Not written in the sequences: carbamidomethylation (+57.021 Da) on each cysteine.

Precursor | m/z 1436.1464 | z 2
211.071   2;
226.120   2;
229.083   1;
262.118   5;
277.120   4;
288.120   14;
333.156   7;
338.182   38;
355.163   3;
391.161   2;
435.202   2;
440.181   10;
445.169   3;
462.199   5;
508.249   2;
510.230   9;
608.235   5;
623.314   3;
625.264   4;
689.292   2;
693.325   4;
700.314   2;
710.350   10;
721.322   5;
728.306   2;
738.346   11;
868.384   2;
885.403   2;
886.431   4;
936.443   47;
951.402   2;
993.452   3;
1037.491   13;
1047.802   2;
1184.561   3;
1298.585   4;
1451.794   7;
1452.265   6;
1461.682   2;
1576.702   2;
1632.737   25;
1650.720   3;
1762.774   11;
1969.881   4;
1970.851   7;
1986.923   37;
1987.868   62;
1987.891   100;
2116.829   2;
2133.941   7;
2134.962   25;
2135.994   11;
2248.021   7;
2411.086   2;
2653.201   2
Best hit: ANFEYLFPQEGNYNFTPESLGDYR, near certain, 99%
Chemical formula: C132H179N31O42
Theoretical neutral mass: 2870.2824 Da
Precursor mass error: -1.4 ppm
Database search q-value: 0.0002
From protein: Uncharacterized protein (NVIE_023340, A0A060HM90)
Protein's organism: Nitrososphaera viennensis
Observed mass: 2870.278 Da
Order not fixed by the main ion series: A1-F3, P8-E10, G11-N12, P17-E18, G21-D22, Y23-R24
Peak annotations:
- 333.156: b3
- 338.182: y2
- 355.163: int(PQE)
- 391.161: int(NFE)
- 435.202: y3-H2O
- 440.181: int(FEY)
- 445.169: b4-NH3
- 462.199: b4
- 510.230: y4
- 608.235: b5-NH3
- 623.314: y5
- 625.264: b5
- 689.292: int(PQEGNY)
- 693.325: y6-NH3
- 710.350: y6
- 721.322: b6-NH3
- 738.346: b6
- 868.384: b7-NH3
- 885.403: b7
- 936.443: y8
- 1037.491: y9
- 1184.561: y10
- 1298.585: y11
- 1461.682: y12
- 1632.737: y14
- 1969.881: y17-NH3
- 2133.941: y18

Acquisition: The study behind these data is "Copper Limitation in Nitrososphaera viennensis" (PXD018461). Source species: Nitrososphaera viennensis EN76. Recorded for this sample: strain: EN76; material: cells; treatment: copper limitation (TETA chelator); time: 13 days; extract: TRIzol protein extract. Protease used: trypsin. Mass spectrometer used: Q Exactive Plus. Fragment m/z values are singly charged equivalents where a charge could be assigned, and as recorded otherwise.